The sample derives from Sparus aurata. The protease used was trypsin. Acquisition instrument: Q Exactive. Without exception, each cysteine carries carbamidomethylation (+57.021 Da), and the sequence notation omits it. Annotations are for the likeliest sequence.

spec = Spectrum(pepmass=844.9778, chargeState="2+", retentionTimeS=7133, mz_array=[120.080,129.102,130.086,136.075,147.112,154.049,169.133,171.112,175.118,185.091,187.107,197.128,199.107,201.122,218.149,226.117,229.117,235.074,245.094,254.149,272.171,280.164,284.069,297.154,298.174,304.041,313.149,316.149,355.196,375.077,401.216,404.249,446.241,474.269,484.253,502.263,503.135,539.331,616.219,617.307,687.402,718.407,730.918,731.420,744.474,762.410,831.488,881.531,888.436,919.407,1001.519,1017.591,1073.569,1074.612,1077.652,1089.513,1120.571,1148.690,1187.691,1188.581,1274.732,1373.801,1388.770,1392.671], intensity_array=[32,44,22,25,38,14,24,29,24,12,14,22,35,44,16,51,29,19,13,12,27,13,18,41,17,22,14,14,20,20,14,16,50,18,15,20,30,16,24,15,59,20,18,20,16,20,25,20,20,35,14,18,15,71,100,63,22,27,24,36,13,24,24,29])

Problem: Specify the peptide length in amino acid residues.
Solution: Residue count: 15.

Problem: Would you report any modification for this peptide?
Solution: None.

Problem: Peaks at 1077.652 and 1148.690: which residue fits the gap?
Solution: gap=71.038; residue=alanine (A); residue mass=71.037

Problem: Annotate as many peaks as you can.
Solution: 175.118 y(1), 272.171 y(2), 744.474 y(6), 881.531 y(7), 1077.652 y(9), 539.331 y(9)^2+, 1148.690 y(10), 1373.801 y(12), 687.402 y(12)^2+, 730.918 y(13)^2+, 229.117 b(2), 316.149 b(3), 201.122 a(2), 297.154 internal PQA, 313.149 internal SPQ, 120.080 imm. F, 731.420 y(13)^2+ iso1

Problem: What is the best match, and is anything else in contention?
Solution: {"DISPQAPVHFLVIPR": "99%"}
Apparently also in the isolation window: TPVGFVGLGNMGNPMAK, charge 2, m/z 845.43; its peaks: 147.112 y(1), 199.107 b(2), 218.149 y(2), 298.174 b(3), 355.196 b(4), 446.241 y(4), 502.263 b(5), 617.307 y(6), 919.407 y(9), 1089.513 y(11), 1188.581 y(12), 1392.671 y(14)